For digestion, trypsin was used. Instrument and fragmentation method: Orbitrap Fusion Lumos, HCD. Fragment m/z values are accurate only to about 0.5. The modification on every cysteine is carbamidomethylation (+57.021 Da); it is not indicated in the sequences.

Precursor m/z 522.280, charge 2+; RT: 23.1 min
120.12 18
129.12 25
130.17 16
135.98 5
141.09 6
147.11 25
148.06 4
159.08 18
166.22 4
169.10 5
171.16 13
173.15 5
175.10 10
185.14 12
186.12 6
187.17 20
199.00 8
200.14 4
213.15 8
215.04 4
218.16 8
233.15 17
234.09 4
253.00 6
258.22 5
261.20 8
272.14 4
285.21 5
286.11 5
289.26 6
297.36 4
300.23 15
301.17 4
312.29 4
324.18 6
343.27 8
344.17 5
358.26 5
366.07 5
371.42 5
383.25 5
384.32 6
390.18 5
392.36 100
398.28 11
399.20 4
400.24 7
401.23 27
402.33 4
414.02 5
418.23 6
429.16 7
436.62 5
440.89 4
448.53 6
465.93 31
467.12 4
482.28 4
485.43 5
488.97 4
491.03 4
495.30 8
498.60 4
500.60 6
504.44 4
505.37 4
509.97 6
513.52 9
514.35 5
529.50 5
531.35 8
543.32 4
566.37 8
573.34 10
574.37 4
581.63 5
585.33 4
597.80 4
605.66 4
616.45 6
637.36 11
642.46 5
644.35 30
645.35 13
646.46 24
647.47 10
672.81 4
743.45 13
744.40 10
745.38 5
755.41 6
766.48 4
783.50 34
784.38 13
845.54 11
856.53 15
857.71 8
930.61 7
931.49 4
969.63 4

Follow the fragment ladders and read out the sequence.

For precursor m/z 522.280 and charge 2+: neutral mass 1042.545 Da.

Take water plus a proton (19.018) as the start and read the y series from the C-terminus:
y1 147.11: +128.09 = K/Q
y2 218.16: +71.05 = A
y3 289.26: +71.10 = A
y4 418.23: +128.97 = E
y5 531.35: +113.12 = L/I
y6 646.46: +115.11 = D
y7 783.50: +137.04 = H
y8 930.61: +147.11 = F
Going from the last y ion to the whole peptide (MH+): 112.94 = L/I

b series, N-terminal residue first, counted from a proton (1.007):
b2 261.20: +260.19 = a gap (could be E + M, or F + L/I, or L/I + M(+15.99), or P + Y, in either order)
b3 398.28: +137.08 = H
b? 755.41: +357.13 = a stretch of undetermined residues
How far from the last b ion to MH+ minus water? 270.13 = a gap (could be N + R, in either order)

Answer: the peptide is LFHDLEAAK, with calculated mass 1042.545 Da. The mass differences alone cannot distinguish L from I or K from Q.

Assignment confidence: secure
Ions assigned:
immonium F	120.12
y1-H2O	129.12
y1	147.11
y2	218.16
a2	233.15
b2	261.20
y3	289.26
y7 2+	392.36
b3	398.28
b3 M+1	399.20
y4-H2O	400.24
y4-NH3	401.23
y4-NH3 M+1	402.33
y4	418.23
y8 2+	465.93
b4-H2O	495.30
prec-H2O 2+	513.52
y5	531.35
y6	646.46
y6 M+1	647.47
b6	755.41
y7-NH3	766.48
y7	783.50
y7 M+1	784.38
y8	930.61
y8 M+1	931.49